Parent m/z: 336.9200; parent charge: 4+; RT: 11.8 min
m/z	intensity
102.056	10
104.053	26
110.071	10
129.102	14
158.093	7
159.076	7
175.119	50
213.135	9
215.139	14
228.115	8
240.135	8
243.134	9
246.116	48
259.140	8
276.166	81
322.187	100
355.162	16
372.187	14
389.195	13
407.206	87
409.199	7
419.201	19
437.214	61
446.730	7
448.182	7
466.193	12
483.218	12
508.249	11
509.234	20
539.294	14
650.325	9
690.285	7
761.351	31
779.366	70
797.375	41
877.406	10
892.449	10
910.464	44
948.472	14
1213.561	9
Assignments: 175.119 y1 +R; 276.166 y2 +T; 407.206 y3 +M; 243.134 b2 +LE; 509.234 b4 +EH; 158.093 y1-17; 259.140 y2-17; 389.195 y3-18; 1213.561 y10-18; 246.116 b4-18(2+); 215.139 a2; 102.056 imm E; 104.053 imm M; 110.071 imm H
Putative peptide: LEEHKDSVMTR
Confidence: 99%
Formula: C55H93N17O20S
Error: +0.4 ppm
Matched intensity: 41%
Bond coverage: 5 of 10
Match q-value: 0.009
Precursor neutral mass: 1343.651 Da
Order taken from the database: L1-E2, E3-H4, K5-V8

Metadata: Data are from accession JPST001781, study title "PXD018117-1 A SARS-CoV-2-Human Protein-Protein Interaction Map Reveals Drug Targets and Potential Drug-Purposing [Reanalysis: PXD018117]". The digest was prepared with trypsin. Measured on Q Exactive Plus.